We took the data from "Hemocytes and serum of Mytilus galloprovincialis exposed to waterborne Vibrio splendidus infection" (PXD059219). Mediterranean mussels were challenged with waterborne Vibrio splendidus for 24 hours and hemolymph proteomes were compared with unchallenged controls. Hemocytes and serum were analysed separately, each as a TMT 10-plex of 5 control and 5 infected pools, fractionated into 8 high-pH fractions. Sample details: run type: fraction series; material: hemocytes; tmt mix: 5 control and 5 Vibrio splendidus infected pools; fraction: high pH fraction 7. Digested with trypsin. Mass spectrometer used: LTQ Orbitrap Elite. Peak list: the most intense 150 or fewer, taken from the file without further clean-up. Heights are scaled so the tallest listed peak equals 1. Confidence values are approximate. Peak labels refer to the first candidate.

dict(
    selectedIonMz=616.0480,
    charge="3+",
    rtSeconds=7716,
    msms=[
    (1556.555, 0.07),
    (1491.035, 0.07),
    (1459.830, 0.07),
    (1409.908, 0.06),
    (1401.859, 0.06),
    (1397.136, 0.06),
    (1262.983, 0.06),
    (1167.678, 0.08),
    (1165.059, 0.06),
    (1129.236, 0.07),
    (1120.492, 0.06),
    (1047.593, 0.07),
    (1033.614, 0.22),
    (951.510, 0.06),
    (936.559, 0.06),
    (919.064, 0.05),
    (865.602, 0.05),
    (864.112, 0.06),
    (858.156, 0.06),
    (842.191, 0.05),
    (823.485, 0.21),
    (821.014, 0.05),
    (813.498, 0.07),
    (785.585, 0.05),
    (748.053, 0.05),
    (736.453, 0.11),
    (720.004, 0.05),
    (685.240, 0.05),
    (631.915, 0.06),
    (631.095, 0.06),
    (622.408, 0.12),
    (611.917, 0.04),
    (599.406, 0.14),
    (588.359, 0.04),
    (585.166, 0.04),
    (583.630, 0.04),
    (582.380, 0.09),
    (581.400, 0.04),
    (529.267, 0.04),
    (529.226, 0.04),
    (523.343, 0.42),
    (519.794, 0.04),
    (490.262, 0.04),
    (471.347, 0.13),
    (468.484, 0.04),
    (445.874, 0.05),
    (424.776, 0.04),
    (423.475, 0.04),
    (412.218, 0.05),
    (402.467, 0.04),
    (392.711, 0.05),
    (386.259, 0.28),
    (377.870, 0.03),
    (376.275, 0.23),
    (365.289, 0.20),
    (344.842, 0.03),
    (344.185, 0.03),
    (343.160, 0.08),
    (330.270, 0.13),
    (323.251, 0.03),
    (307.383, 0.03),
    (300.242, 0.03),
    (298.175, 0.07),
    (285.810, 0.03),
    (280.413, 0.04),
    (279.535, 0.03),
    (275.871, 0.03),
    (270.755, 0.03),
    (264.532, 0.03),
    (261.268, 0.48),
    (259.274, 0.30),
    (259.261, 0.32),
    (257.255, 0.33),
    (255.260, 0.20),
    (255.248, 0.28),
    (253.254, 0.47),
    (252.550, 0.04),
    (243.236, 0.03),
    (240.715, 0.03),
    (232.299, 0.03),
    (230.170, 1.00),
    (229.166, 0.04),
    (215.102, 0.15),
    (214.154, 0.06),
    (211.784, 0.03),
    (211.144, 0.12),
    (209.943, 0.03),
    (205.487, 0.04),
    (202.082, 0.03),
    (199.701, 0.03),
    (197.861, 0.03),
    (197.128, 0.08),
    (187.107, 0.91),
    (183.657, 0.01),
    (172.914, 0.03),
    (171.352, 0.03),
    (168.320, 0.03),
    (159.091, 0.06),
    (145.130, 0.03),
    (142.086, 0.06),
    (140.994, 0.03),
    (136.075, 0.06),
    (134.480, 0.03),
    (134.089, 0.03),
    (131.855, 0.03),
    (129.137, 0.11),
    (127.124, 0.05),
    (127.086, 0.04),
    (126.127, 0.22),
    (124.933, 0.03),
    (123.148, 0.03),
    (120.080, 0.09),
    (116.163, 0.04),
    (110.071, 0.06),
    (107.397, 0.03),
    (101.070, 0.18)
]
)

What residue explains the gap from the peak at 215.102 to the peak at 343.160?
The gap equals 128.058 and corresponds to glutamine (Q), which has a residue mass of 128.059.

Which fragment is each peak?
376.275,y1 +K(+229.16)
523.343,y2 +F
622.408,y3 +V
736.453,y4 +N
823.485,y5 +S
936.559,y6 +L
1033.614,y7 +P
215.102,b2 +DV
343.160,b3 +Q
813.498,b5 +LK(+229.16)
187.107,a2
298.175,int. PLS
412.218,int. PLSN
599.406,int. QLK(+229.16)
101.070,imm Q
120.080,imm F
230.170,cleaved tag
126.127,tag reporter
127.124,tag reporter
129.137,tag reporter

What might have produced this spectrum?
DVQLK(+229.16)PLSNVFK(+229.16) 99%

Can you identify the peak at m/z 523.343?
The ion at m/z 523.343 is y2, corresponding to the last 2 residues (FK), charge 1+.